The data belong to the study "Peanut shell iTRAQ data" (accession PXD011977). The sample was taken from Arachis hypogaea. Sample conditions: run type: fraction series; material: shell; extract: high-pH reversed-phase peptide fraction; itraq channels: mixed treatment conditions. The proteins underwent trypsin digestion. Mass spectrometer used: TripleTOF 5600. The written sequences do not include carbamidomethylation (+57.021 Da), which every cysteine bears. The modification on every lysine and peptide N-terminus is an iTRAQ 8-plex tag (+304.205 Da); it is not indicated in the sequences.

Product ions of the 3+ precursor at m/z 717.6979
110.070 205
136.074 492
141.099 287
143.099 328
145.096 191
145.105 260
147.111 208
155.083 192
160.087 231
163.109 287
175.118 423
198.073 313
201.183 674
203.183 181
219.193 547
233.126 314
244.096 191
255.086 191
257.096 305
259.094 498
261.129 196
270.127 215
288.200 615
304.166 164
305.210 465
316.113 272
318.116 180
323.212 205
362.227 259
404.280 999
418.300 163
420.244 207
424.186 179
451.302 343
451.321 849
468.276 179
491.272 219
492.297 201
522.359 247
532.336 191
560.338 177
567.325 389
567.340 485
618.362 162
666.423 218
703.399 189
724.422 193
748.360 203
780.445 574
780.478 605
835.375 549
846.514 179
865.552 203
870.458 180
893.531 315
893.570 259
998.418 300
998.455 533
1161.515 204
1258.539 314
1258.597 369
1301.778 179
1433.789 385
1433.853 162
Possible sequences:
  VYVGGIPYYSTEDDIR - 99%
Formula: C91[13C]7H147N22[15N]O31 | Calculated monoisotopic mass: 2150.0839 Da | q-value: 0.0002 | Precursor neutral mass: 2150.072 Da | Order taken from the database: T11-D14
Labelled peaks:
136.07 imm. Y
175.12 y1
288.20 y2
305.21 whole tag
404.28 b1
424.19 internal PYY
567.34 b2
666.42 b3
748.36 y6
780.45 b5
835.38 y7
893.53 b6
998.46 y8
1161.52 y9
1258.54 y10